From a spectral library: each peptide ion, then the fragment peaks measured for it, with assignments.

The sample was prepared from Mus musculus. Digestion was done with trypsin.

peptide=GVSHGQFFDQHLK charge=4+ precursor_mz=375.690
101.0712 Th / 3 = imm(Q)
102.0553 Th / 2
103.0545 Th / 3
110.0716 Th / 23 = imm(H)
120.0809 Th / 100 = imm(F)
129.0659 Th / 2
129.1023 Th / 77 = a2
130.0866 Th / 10 = y1-17
136.0757 Th / 21
144.0807 Th / 34
147.1128 Th / 15 = y1
157.0970 Th / 6 = b2
169.0602 Th / 2
170.0601 Th / 3
171.0917 Th / 4
175.1190 Th / 8
182.0600 Th / 5
186.0873 Th / 5 = int(GQ)
189.0878 Th / 4
195.0885 Th / 3 = int(HG)
197.1061 Th / 4
197.1260 Th / 4
208.0707 Th / 4
217.0803 Th / 4
223.1550 Th / 3 = int(HL-28)
225.0981 Th / 20 = int(SH)
246.1817 Th / 4
249.0973 Th / 4
249.1596 Th / 3
251.1502 Th / 7 = int(HL)
254.6473 Th / 4 = y4-17^2
256.6155 Th / 5
260.1965 Th / 5 = y2
265.1292 Th / 4
271.1515 Th / 3
282.1200 Th / 4 = int(SHG)
283.1444 Th / 9
299.1453 Th / 5
359.1644 Th / 3
363.1419 Th / 2
379.2090 Th / 3 = int(QHL)
381.1498 Th / 7 = int(DQH)
382.1832 Th / 2
397.2555 Th / 6 = y3
410.1779 Th / 14 = int(SHGQ)
435.2727 Th / 3
442.3024 Th / 11
494.2334 Th / 4 = int(DQHL)
507.3098 Th / 3
508.2893 Th / 7 = y4-17
512.2457 Th / 3
525.3131 Th / 5 = y4
529.2526 Th / 5
534.3395 Th / 7
540.2183 Th / 3
552.3036 Th / 5
557.2465 Th / 14
590.2825 Th / 4
599.2881 Th / 5
623.3208 Th / 2
640.3405 Th / 17 = y5
651.3507 Th / 3
787.4092 Th / 7 = y6
934.4785 Th / 3 = y7
Estimated confidence: 0.99